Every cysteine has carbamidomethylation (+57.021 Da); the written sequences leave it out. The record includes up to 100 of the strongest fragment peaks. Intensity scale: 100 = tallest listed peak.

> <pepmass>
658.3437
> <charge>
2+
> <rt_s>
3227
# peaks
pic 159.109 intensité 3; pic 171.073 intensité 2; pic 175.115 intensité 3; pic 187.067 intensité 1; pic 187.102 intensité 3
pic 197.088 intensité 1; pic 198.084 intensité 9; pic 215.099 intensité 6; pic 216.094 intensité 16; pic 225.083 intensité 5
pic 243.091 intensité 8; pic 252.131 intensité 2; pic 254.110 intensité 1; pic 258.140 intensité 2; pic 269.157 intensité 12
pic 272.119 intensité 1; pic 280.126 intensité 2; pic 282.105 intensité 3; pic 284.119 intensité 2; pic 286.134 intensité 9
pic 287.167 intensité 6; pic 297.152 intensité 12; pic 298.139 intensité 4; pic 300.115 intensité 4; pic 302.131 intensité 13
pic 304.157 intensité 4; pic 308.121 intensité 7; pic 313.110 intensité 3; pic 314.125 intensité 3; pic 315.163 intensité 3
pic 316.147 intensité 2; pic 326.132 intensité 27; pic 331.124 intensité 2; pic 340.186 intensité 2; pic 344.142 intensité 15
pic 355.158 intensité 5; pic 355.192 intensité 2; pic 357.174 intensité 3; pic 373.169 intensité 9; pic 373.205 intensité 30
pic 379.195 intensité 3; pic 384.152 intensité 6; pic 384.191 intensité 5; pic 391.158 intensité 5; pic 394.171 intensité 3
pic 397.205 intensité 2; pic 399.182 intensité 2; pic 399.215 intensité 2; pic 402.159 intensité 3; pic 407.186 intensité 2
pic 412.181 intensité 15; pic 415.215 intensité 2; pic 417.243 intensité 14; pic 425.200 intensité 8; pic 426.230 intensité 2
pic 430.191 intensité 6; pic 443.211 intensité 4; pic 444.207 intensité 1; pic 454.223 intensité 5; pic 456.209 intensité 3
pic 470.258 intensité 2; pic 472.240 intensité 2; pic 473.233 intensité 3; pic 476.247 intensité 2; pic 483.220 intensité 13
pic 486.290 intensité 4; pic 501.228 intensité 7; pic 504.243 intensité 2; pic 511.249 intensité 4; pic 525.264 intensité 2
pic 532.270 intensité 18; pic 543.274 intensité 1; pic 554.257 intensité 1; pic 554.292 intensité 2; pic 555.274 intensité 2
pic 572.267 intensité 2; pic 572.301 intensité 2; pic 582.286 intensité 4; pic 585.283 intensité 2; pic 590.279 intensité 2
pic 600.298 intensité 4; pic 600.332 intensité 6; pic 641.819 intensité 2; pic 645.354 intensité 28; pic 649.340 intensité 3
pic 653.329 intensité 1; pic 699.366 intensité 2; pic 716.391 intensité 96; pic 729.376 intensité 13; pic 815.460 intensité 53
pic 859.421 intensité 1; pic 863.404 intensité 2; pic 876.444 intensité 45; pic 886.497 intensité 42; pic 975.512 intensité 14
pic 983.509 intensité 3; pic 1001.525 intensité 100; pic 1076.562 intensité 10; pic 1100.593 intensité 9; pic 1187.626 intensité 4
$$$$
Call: GASVDAVALDIER 0.99
Modifications: none; Intensity explained: 59%; Backbone bonds with an ion: 10 of 12; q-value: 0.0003; Source protein: Internal virion protein (gp35, A9J7C2); Position in protein: 94-106; Order taken from the database: G1-A2, E12-R13
Identified fragments:
198.084  b3-H2O
216.094  b3
287.167  a4
297.152  b4-H2O
302.131  int SVD
304.157  y2
315.163  b4
357.174  int DAVA
373.169  int ASVD
412.181  b5-H2O
417.243  y3
430.191  b5
473.233  a6
483.220  b6-H2O
501.228  b6
532.270  y4
572.301  a7
582.286  b7-H2O
600.298  b7
645.354  y5
649.340  parent-H2O^2
653.329  b8-H2O
699.366  y6-NH3
716.391  y6
815.460  y7
886.497  y8
983.509  y9-H2O
1001.525  y9
1100.593  y10
1187.626  y11

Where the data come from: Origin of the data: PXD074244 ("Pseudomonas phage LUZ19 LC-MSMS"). Organism(s): Pseudomonas phage LUZ19. The digesting enzyme was trypsin. The data come from impact II.